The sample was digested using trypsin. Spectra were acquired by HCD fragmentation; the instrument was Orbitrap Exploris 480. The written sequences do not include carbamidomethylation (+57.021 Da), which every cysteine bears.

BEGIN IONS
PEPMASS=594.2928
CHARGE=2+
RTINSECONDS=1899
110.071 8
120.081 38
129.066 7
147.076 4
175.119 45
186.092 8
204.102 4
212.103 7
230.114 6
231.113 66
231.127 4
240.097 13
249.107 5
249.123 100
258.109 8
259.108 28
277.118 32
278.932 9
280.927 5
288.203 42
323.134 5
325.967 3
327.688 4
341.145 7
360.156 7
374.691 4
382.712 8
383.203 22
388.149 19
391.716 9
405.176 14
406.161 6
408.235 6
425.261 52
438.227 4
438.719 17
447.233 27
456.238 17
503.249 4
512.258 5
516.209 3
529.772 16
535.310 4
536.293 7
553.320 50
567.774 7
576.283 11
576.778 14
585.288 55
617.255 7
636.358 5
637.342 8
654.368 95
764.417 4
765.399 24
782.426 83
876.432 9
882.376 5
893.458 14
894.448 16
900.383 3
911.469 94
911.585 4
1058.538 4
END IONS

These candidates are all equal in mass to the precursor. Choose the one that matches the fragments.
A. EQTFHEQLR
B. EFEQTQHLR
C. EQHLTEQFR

Selected: B, EFEQTQHLR.

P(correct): 99%
Peak labels:
- 110.071: immonium H
- 120.081: immonium F
- 175.119: y1
- 212.103: QT-H2O internal
- 230.114: QT internal
- 240.097: EQ-H2O internal
- 249.123: a2
- 258.109: EQ internal
- 259.108: b2-H2O
- 277.118: b2
- 288.203: y2
- 327.688: y5^2
- 382.712: y6-H2O^2
- 383.203: y6-NH3^2
- 388.149: b3-H2O
- 391.716: y6^2
- 405.176: FEQ internal
- 406.161: b3
- 408.235: y3-NH3
- 425.261: y3
- 447.233: y7-H2O^2
- 456.238: y7^2
- 516.209: b4-H2O
- 529.772: y8^2
- 535.310: y4-H2O
- 536.293: y4-NH3
- 553.320: y4
- 585.288: parent-H2O^2
- 617.255: b5-H2O
- 636.358: y5-H2O
- 637.342: y5-NH3
- 654.368: y5
- 764.417: y6-H2O
- 765.399: y6-NH3
- 782.426: y6
- 882.376: b7-H2O
- 893.458: y7-H2O
- 894.448: y7-NH3
- 900.383: b7
- 911.469: y7
- 1058.538: y8